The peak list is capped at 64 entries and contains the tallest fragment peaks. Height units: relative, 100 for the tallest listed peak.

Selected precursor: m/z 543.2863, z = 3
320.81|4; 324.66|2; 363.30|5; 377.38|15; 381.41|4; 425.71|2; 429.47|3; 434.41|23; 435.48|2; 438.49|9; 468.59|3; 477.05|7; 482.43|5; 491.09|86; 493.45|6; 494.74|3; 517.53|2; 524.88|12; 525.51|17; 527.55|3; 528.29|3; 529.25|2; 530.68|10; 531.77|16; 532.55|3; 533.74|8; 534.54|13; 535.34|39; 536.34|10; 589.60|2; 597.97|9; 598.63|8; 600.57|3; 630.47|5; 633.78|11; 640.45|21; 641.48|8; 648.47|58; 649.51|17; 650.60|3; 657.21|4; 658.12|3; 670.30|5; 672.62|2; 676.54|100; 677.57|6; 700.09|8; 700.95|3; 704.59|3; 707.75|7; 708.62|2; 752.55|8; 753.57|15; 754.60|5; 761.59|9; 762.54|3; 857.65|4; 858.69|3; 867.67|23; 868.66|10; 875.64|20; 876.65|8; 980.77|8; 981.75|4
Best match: HNLQFINILTDDGK (confident)
Mods: none | Monoisotopic mass: 1626.8366 Da | Precursor error: +0.3 ppm | Bond coverage: 7 of 13 | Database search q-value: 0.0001 | Precursor neutral mass: 1626.837 Da
Peak annotations: 491.09 b8++; 648.47 y6; 535.34 y5; 867.67 b7; 434.41 y4 or b7++; 640.45 b5; 875.64 y8; 649.51 y6 13C; 377.38 b6++; 753.57 b6; 536.34 y5 13C; 868.66 b7 13C; 597.97 b10++; 438.49 y8++; 761.59 y7; 876.65 y8 13C; 641.48 b5 13C; 980.77 b8; 493.45 b4; 630.47 y6-H2O; 754.60 b6 13C; 381.41 y7++; 981.75 b8 13C; 320.81 b5++; 762.54 y7 13C

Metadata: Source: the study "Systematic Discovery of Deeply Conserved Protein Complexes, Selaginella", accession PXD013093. The analysed material came from Selaginella moellendorffii. Conditions of this sample: run type: fraction series; material: green tissue; extract: native protein extract, size exclusion chromatography; fraction: SEC fraction 20. For digestion, trypsin was used. Recorded on Orbitrap Fusion Lumos. Low-resolution MS/MS; allow 0.5 m/z on fragment masses.